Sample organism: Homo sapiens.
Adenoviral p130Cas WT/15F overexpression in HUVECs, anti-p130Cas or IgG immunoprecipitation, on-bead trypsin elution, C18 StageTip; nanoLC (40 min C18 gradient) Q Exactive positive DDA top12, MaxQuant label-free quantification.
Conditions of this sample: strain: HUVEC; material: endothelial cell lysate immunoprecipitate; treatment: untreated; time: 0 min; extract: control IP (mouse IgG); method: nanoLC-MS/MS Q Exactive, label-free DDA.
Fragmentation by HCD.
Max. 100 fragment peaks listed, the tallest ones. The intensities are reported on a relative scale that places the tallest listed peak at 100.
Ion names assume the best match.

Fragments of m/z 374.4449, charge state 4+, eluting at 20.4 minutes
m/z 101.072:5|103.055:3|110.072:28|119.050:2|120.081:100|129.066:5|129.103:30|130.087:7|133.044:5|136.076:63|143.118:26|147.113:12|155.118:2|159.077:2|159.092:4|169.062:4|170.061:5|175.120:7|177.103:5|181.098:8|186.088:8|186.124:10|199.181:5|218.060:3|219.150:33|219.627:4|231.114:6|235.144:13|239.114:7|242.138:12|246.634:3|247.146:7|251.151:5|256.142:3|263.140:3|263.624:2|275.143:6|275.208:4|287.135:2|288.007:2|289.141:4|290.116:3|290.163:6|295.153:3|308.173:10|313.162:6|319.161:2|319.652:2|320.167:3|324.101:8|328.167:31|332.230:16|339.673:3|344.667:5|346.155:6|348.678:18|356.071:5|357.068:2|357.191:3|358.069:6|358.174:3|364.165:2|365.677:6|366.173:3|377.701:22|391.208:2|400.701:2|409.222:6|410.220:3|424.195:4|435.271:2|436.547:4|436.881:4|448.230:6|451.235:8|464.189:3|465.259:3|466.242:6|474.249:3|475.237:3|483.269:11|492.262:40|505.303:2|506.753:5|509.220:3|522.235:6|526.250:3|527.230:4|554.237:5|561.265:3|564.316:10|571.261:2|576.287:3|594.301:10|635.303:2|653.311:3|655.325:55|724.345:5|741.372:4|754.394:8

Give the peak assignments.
[(147.113, "y1"), (275.208, "y2"), (332.230, "y3"), (492.262, "y4"), (246.634, "y4++"), (655.325, "y5"), (328.167, "y5++"), (754.394, "y6"), (377.701, "y6++"), (451.235, "y7++"), (308.173, "b3"), (409.222, "b4"), (466.242, "b5"), (594.301, "b6"), (741.372, "b7"), (129.103, "y1-H2O"), (130.087, "y1-NH3"), (474.249, "y4-H2O"), (475.237, "y4-NH3"), (319.652, "y5-NH3++"), (506.753, "y8-NH3++"), (290.163, "b3-H2O"), (391.208, "b4-H2O"), (448.230, "b5-H2O"), (576.287, "b6-H2O"), (289.141, "b6-NH3++"), (724.345, "b7-NH3"), (143.118, "a2"), (159.077, "int TG"), (186.088, "int GQ"), (186.124, "int GK"), (218.060, "int C(cam)G"), (219.150, "int FV-CO"), (235.144, "int VY-CO"), (239.114, "int HT"), (247.146, "int FV"), (251.151, "int IH"), (263.140, "int VY"), (287.135, "int TGQ"), (324.101, "int YC(cam)"), (346.155, "int C(cam)GK"), (424.195, "int HTGQ"), (509.220, "int YC(cam)GK"), (101.072, "immonium Q"), (110.072, "immonium H"), (120.081, "immonium F"), (133.044, "immonium C(cam)"), (136.076, "immonium Y")]

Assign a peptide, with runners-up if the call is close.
{"GIHTGQFVYC(cam)GKK": "almost certain"}

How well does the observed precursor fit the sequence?
The m/z calculates to 374.4435, so the error is +3.7 ppm.

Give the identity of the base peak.
The peak at m/z 120.081 comes from immonium F, that is, the immonium ion of phenylalanine.

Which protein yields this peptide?
Large ribosomal subunit protein uL2 (RPL8, P62917), residues 81 to 93.